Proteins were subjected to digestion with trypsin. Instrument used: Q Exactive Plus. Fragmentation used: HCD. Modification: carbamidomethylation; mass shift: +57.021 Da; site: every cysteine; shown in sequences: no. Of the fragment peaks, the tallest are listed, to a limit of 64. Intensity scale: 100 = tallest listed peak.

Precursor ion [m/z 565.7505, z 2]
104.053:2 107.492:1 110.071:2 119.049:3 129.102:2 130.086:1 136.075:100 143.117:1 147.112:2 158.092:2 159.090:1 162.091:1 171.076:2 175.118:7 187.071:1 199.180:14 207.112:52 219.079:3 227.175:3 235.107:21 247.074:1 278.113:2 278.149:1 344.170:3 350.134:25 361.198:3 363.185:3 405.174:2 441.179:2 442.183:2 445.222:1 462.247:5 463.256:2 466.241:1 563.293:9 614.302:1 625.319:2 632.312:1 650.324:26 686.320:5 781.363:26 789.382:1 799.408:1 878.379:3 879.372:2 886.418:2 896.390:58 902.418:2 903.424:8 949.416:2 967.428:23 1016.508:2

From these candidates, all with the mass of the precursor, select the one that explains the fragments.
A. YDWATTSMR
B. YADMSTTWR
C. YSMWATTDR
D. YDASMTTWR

(B)
Count the b and y ions that match: 2 for A, 10 for B, 2 for C and 7 for D.

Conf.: 99%
Interpreted peaks:
  175.12 y1+
  361.20 y2+
  462.25 y3+
  563.29 y4+
  650.32 y5+
  781.36 y6+
  896.39 y7+
  967.43 y8+
  235.11 b2+
  350.13 b3+
  158.09 y1-NH3+
  344.17 y2-NH3+
  445.22 y3-NH3+
  632.31 y5-H2O+
  878.38 y7-H2O+
  879.37 y7-NH3+
  949.42 y8-H2O+
  207.11 a2+
  187.07 int AD
  219.08 int MS
  247.07 int DM
  104.05 immonium M
  136.08 immonium Y
  159.09 immonium W